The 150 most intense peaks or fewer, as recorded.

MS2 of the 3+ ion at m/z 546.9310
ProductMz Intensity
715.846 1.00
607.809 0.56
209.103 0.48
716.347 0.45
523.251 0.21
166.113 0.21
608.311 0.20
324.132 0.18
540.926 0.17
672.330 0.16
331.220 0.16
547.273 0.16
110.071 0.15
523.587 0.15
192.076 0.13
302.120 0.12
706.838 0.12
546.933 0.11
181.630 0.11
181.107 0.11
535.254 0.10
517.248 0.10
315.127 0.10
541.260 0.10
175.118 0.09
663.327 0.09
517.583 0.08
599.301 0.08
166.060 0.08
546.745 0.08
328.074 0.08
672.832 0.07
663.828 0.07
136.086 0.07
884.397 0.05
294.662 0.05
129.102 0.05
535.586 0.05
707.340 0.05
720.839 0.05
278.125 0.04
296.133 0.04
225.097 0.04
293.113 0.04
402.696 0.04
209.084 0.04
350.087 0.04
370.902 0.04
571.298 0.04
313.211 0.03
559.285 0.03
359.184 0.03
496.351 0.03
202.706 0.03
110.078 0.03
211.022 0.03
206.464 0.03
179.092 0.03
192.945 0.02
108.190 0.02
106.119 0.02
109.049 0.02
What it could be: {"AHSEPASLEEAADRR": "99%"}
Modified residues: none
Intensity explained: 72%
Bond coverage: 9 of 14
Source protein: Protein KINESIN LIGHT CHAIN-RELATED 1 (KLCR1, O81629)
Protein positions: 257-271
Taxon: Arabidopsis thaliana
Measured neutral mass: 1637.771 Da
Residues the ladder does not order: A6-E9, A11-D13
Ion assignments: 110.071 imm. H, 166.113 y2(2+), 175.118 y1, 181.107 a2, 209.103 b2, 225.097 int. HS, 278.125 b3-H2O, 294.662 y5(2+), 296.133 b3, 313.211 y2-H2O, 331.220 y2, 359.184 y6(2+), 523.251 y14(3+), 523.587 y14(3+)+i, 540.926 precursor-H2O(3+), 541.260 precursor-H2O(3+)+i, 546.933 precursor(3+), 559.285 y10(2+), 571.298 y5-NH3, 599.301 y11-NH3(2+), 607.809 y11(2+), 608.311 y11(2+)+i, 663.327 y12-H2O(2+), 663.828 y12-H2O(2+)+i, 672.330 y12(2+), 672.832 y12(2+)+i, 706.838 y13-H2O(2+), 707.340 y13-H2O(2+)+i, 715.846 y13(2+), 716.347 y13(2+)+i

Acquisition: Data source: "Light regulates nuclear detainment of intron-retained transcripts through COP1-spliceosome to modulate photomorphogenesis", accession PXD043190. Species sampled: Arabidopsis thaliana. The proteins had been digested by trypsin. Spectra from Orbitrap Fusion, fragmentation method HCD.